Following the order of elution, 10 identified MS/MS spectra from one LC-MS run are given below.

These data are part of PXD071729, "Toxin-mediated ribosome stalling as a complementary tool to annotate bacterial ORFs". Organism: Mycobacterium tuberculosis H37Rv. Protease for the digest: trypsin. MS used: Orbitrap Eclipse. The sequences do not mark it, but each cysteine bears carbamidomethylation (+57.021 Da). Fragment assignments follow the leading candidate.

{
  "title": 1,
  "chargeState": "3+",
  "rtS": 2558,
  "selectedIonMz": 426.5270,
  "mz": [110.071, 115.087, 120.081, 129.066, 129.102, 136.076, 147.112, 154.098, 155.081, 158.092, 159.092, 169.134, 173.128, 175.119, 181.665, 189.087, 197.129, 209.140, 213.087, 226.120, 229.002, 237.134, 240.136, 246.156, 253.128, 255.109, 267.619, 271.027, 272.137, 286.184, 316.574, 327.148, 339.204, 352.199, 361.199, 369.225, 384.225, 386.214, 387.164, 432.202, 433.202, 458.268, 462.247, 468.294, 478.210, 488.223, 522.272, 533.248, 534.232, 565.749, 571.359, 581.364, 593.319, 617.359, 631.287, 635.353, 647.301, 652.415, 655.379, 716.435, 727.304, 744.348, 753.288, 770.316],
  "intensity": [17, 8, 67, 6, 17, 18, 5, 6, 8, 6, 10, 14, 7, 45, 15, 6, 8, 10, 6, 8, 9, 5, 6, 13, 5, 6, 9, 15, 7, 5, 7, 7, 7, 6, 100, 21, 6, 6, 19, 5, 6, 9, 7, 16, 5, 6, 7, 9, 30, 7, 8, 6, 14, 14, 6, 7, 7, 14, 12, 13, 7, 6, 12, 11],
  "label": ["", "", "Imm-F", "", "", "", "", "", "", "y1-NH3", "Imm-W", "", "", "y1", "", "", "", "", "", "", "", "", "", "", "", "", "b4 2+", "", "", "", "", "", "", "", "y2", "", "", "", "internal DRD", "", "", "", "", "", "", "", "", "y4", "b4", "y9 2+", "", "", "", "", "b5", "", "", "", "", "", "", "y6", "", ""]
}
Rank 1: FDRDPNGDWR 99%
Mass error: +0.5 ppm
Source protein: Glutamate synthase [NADPH] large chain (gltB, P96218)
Residues: 928-937
Neutral mass: 1276.559 Da
Order not fixed by the main ion series: D2-D4, G7-D8

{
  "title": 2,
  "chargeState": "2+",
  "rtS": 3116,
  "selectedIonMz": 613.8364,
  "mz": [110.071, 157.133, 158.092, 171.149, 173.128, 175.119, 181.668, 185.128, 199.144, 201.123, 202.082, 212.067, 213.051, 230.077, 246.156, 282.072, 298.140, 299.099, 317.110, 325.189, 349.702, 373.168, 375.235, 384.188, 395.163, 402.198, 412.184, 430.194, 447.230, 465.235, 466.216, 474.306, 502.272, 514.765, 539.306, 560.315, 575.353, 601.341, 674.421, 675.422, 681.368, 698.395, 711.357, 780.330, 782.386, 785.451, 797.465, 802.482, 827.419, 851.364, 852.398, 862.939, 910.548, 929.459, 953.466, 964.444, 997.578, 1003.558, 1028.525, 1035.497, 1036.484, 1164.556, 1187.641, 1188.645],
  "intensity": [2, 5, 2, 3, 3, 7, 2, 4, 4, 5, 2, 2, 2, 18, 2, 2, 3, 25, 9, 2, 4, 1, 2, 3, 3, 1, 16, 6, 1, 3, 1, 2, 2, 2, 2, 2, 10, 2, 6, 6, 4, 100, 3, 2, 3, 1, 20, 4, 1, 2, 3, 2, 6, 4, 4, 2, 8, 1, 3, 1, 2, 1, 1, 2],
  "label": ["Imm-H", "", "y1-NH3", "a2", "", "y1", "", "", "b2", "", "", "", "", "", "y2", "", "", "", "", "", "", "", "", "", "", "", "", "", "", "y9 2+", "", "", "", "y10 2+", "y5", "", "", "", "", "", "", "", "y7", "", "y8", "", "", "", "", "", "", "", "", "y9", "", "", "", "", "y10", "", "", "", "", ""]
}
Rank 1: VVVFAGDHGVAR 90%
Mass error: +1.2 ppm
Source protein: Nicotinate-nucleotide--dimethylbenzimidazole phosphoribosyltransferase (cobT, P9WP85)
Residues: 59-70
Neutral mass: 1225.658 Da
Order not fixed by the main ion series: G6-D7, H8-V10
Further peaks fit a co-eluting peptide: NDSLVPVQQAR, 2+, precursor 613.83. Ions: b2 230.077, b3 317.110, b4 430.194, y4 502.272, y5 601.341, y6 698.395, y7 797.465, y8 910.548, y9 997.578

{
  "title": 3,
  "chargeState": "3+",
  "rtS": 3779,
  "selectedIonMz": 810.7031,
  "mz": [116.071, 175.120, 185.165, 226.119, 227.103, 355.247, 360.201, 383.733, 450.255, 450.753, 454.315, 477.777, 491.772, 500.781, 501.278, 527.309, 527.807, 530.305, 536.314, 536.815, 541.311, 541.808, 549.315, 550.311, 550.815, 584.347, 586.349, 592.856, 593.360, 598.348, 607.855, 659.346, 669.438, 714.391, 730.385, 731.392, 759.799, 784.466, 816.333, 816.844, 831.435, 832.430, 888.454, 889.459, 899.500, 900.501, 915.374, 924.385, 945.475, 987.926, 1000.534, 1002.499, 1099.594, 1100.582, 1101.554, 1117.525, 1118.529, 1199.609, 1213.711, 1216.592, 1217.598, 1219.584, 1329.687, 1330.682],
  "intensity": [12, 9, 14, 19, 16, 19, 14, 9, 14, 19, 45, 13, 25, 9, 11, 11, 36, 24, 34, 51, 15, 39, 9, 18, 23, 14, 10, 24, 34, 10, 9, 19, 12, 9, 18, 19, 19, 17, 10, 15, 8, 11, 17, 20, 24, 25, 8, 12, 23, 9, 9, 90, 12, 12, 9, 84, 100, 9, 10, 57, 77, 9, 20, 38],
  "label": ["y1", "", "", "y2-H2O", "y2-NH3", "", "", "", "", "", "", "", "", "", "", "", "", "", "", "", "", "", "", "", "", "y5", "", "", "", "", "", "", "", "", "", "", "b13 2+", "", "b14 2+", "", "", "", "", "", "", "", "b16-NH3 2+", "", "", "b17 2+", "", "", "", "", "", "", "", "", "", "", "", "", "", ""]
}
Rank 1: NTTDHHHDDETTNITNQLVQP 90%
Mass error: +1.3 ppm
Source protein: Putative lipoprotein LppJ (lppJ, P9WK77)
Residues: 167-187
Neutral mass: 2429.087 Da
Order not fixed by the main ion series: N1-N13, T15-N16, L18-Q20
Further peaks fit a co-eluting peptide: RVVVSKDDTVIVDGGGTAEAVANR, 3+, precursor 810.10. Ions: y1 175.120, b3 355.247, y3 360.201, b4 454.315, y5 530.305, y6 659.346, y7 730.385, b7 784.466, y8 831.435, y9 888.454, b8 899.500, y10 945.475, y11 1002.499, y12 1117.525, y13 1216.592, y14 1329.687

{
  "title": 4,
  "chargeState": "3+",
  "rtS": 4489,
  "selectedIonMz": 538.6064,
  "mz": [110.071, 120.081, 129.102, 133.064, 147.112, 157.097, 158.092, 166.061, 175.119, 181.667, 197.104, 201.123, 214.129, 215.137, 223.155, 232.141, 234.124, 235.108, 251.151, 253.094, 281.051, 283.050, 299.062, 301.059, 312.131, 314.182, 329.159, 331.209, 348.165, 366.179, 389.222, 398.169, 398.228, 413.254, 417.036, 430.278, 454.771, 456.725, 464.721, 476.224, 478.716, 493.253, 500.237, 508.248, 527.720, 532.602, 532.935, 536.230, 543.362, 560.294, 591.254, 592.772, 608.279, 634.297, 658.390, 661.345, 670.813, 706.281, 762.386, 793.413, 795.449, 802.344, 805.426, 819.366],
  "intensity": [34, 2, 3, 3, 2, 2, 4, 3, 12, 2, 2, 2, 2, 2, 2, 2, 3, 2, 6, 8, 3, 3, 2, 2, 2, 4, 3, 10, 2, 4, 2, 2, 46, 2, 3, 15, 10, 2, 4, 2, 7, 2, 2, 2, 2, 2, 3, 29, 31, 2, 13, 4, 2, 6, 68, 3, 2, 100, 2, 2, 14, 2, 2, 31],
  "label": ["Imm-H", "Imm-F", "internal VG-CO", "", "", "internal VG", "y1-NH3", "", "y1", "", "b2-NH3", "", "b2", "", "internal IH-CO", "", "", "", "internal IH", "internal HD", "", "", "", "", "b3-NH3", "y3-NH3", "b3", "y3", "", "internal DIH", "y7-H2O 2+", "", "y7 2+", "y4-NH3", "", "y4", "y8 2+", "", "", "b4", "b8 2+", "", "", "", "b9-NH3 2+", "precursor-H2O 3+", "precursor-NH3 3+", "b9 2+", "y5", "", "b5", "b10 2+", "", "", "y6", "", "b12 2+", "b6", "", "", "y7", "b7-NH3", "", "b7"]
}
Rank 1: GRDFDDIHDLVGVR 99%
Mass error: +1.0 ppm
Source protein: Bifunctional (p)ppGpp synthase/hydrolase RelA (relA, P9WHG9)
Residues: 257-270
Neutral mass: 1612.797 Da
Order not fixed by the main ion series: G1-R2

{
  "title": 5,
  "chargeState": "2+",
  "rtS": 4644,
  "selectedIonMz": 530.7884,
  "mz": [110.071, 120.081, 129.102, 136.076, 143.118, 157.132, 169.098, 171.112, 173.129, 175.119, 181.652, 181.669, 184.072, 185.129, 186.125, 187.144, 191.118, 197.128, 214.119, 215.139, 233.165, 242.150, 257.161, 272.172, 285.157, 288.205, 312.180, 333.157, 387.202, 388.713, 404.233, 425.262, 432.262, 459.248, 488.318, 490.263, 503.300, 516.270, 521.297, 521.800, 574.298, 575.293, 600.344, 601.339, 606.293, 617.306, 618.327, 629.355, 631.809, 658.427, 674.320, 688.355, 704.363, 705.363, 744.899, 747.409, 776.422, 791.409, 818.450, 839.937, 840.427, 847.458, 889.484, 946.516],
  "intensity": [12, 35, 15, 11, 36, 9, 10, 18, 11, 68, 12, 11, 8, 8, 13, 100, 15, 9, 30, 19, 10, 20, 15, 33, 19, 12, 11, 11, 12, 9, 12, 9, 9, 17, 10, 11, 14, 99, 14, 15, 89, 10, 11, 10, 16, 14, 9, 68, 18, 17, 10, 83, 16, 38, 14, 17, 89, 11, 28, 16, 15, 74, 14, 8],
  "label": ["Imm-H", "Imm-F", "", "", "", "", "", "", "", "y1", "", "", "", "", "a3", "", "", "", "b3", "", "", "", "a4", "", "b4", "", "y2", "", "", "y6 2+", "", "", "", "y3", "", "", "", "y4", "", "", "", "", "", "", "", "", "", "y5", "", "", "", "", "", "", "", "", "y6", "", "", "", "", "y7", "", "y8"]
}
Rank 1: GGVAFLGFHR 99%
Mass error: +0.8 ppm
Source protein: Siderophore exporter MmpL5 (mmpL5, P9WJV1)
Residues: 245-254
Neutral mass: 1059.562 Da
Order not fixed by the main ion series: none

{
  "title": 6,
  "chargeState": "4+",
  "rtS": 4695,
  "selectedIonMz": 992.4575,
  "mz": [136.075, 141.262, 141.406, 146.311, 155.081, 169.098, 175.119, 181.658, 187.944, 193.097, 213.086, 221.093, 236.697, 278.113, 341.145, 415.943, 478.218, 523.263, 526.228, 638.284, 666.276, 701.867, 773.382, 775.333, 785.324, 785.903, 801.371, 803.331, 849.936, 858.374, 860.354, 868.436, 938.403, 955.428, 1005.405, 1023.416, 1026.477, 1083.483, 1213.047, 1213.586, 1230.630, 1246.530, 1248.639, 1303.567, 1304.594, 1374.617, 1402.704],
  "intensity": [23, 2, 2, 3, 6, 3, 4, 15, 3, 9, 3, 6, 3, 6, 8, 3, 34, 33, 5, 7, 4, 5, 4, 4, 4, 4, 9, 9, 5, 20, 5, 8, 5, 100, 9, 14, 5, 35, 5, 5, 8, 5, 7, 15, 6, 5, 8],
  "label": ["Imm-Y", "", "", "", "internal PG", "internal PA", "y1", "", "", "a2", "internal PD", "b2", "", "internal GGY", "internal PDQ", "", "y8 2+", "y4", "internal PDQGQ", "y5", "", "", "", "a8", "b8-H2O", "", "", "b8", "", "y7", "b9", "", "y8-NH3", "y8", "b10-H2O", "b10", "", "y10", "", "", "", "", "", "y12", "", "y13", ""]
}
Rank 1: GYPDQGQGGYPPPYEQRPPVSPGPAAGYGAPGYDQGYR 90%
Mass error: -0.6 ppm
Source protein: FHA domain-containing protein FhaA (fhaA, P71590)
Residues: 262-299
Neutral mass: 3965.801 Da
Order not fixed by the main ion series: G1-Y2, P3-G8, P11-A25, G27-Y28, G29-A30, G32-Y33, Q35-Y37

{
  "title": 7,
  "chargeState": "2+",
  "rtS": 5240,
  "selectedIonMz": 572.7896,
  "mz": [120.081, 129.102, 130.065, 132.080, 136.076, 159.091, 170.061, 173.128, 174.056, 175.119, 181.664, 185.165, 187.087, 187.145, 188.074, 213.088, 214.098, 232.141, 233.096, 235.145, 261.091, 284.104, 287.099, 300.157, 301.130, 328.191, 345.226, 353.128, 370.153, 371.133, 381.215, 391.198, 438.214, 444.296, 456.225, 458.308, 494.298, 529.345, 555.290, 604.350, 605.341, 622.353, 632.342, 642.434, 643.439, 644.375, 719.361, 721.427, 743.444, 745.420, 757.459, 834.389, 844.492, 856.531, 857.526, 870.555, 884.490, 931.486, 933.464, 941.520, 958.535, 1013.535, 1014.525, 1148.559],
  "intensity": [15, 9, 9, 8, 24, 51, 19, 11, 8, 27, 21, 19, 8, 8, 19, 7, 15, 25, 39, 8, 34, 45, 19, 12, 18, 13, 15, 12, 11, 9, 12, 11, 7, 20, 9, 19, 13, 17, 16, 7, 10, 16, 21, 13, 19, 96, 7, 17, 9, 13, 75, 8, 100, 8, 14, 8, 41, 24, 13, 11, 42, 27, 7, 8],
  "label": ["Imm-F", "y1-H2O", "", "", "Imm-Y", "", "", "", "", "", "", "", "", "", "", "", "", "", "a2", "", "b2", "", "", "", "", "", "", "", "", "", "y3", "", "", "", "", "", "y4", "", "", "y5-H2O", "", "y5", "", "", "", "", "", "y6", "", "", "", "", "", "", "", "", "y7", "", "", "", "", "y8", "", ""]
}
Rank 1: MEYVQLFSK 99%
Mass error: +1.1 ppm
Source protein: Restriction endonuclease (Rv3190c, O53336)
Residues: 1-9
Neutral mass: 1143.565 Da
Order not fixed by the main ion series: F7-K9
Further peaks fit a co-eluting peptide: DGNVDLAALVR, 2+, precursor 571.81. Ions: y1 175.119, b3 287.099, y4 458.308, y5 529.345, y6 642.434, y7 757.459, y8 856.531

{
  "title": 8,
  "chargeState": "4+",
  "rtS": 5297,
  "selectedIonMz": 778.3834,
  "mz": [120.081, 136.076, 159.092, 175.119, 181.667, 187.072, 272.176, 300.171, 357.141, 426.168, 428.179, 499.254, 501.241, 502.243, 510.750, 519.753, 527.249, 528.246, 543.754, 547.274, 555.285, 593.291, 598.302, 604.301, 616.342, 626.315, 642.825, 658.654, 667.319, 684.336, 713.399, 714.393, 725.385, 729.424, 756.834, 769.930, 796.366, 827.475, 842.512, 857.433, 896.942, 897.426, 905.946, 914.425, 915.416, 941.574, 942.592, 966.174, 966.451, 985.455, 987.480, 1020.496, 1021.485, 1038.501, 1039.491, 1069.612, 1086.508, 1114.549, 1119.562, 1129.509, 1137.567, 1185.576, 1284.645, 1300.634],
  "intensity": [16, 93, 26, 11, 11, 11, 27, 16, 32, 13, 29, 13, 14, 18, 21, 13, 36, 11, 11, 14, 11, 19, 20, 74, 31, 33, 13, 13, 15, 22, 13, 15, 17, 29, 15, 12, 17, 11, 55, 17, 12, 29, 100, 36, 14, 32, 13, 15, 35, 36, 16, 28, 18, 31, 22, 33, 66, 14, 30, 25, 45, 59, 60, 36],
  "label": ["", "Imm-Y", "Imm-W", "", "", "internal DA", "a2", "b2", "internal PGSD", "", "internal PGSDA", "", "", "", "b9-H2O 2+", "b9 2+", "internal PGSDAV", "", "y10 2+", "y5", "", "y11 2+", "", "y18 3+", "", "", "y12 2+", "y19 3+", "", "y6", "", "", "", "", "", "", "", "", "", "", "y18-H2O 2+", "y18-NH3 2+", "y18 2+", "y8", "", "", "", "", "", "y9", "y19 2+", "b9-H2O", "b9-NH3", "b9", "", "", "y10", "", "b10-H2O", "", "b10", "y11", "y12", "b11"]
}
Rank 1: WLVNGHETTVYPGSDAVVVTATEHAEAEK 90%
Mass error: +1.7 ppm
Source protein: Uncharacterized protein Rv2302 (Rv2302, P9WLD5)
Residues: 41-69
Neutral mass: 3109.504 Da
Order not fixed by the main ion series: W1-L2, V3-T9, P12-V17, T22-E23, A25-K29
Further peaks fit a co-eluting peptide: LGTSQQVLIEGLAAR, 2+, precursor 778.45. Ions: y1 175.119, y6 616.342, y7 729.424, y8 842.512, y9 941.574

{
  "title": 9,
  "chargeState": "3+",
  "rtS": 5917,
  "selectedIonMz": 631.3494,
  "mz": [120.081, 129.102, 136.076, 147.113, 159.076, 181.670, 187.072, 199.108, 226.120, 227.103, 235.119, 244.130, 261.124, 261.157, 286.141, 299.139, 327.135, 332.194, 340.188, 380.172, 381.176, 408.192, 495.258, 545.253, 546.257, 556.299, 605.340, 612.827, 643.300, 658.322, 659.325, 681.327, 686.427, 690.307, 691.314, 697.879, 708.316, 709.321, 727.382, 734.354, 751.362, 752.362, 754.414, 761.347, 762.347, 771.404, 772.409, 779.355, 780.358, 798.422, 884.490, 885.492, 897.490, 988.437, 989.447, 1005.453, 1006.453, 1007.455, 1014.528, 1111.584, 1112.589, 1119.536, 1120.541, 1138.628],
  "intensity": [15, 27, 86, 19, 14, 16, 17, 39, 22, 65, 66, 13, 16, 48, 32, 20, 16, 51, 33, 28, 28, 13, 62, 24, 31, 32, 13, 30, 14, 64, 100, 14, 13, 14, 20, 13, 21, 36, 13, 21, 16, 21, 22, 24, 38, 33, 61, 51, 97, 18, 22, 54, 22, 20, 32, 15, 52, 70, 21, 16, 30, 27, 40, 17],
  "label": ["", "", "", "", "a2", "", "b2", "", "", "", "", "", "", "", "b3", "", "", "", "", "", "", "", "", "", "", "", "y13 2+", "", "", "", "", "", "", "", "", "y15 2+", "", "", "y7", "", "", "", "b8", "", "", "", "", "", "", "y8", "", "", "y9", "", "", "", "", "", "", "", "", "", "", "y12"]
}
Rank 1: DAVVLNAAGAIVAHAGLSSR 90%
Mass error: -0.6 ppm
Source protein: Anthranilate phosphoribosyltransferase (trpD, P9WFX5)
Residues: 314-333
Neutral mass: 1891.026 Da
Order not fixed by the main ion series: D1-A2, V4-L5, N6-A7, G9-I11, H14-R20
Further peaks fit a co-eluting peptide: HPYFYAPELLYYANK, 3+, precursor 630.31. Ions: y1 147.113, b2 235.119, y2 261.157, y3 332.194, y4 495.258, b4 545.253, y5 658.322, b5 708.316, y6 771.404, b6 779.355, y7 884.490, b8 1005.453

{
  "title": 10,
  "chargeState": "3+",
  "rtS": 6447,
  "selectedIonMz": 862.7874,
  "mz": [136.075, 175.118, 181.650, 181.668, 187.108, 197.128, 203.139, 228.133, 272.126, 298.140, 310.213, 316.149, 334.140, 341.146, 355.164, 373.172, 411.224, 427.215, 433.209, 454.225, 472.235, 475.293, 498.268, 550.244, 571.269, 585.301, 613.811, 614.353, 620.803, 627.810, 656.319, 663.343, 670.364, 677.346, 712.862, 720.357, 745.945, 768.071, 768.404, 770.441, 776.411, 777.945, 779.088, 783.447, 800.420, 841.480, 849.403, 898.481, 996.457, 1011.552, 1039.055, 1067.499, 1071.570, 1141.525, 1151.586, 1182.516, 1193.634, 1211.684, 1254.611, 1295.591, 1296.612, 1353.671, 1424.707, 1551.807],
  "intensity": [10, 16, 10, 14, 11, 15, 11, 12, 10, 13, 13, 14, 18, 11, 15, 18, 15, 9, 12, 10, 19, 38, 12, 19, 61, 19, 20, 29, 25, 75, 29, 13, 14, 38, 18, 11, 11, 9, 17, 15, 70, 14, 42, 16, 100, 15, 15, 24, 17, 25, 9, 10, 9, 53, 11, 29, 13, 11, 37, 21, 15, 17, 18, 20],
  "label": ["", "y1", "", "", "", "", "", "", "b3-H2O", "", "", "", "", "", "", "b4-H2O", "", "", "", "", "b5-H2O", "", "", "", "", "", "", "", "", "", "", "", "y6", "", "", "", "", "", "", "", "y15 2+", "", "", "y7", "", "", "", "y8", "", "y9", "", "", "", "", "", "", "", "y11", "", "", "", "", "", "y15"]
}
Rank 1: STTTVVFDALPGADTVIDISAHTVR 90%
Mass error: +2.6 ppm
Source protein: Aminopeptidase N (pepN, L7N655)
Residues: 43-67
Neutral mass: 2585.340 Da
Order not fixed by the main ion series: S1-L10, P11-D14, T15-V16, S20-V24
Further peaks fit a co-eluting peptide: DVTIIDAFEAVGACSR, 2+, precursor 862.42. Ions: b3 316.149, y5 550.244, y9 996.457, y10 1067.499, y11 1182.516